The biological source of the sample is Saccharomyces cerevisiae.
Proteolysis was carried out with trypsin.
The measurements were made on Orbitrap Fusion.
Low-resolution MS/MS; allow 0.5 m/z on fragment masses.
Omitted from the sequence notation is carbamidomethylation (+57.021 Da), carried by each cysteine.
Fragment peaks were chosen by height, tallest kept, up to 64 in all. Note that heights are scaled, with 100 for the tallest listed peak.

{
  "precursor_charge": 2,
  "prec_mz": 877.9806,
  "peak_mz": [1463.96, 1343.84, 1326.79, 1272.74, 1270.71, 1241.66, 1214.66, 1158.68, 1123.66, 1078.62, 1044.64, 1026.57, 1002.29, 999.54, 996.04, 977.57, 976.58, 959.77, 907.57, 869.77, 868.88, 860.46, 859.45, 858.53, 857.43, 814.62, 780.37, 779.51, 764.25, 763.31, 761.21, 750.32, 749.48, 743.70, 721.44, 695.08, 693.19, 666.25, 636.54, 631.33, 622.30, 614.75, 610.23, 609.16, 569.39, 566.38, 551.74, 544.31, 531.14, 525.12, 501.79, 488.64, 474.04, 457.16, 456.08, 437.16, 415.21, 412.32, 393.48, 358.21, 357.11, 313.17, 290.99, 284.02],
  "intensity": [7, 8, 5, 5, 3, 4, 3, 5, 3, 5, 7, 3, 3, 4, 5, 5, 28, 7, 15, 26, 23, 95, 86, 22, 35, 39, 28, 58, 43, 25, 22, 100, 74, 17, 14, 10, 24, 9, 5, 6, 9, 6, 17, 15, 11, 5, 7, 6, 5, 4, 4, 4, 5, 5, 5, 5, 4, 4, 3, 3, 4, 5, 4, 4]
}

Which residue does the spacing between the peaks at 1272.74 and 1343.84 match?
For a gap of 71.10, the match is alanine (A), with residue mass 71.04.

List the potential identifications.
- IAQVANNHKPLTYTGK (prob. 99%)

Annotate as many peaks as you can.
779.51: y7; 780.37: y7 13C; 976.58: b9; 693.19: b7-18; 868.88: parent-18^2; 907.57: y8; 569.39: y5; 1343.84: y12; 1044.64: y9; 1272.74: y11; 977.57: b9 13C; 313.17: b3; 1326.79: y12-17; 412.32: b4; 1270.71: b12-17; 1026.57: y9-18

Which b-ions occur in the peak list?
b3, b4 and b9.

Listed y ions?
y5, y7, y8, y9, y11 and y12.

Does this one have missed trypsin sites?
Zero missed sites.

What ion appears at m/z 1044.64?
m/z 1044.64 is assigned as y9, that is, the last 9 residues (HKPLTYTGK), charge 1+.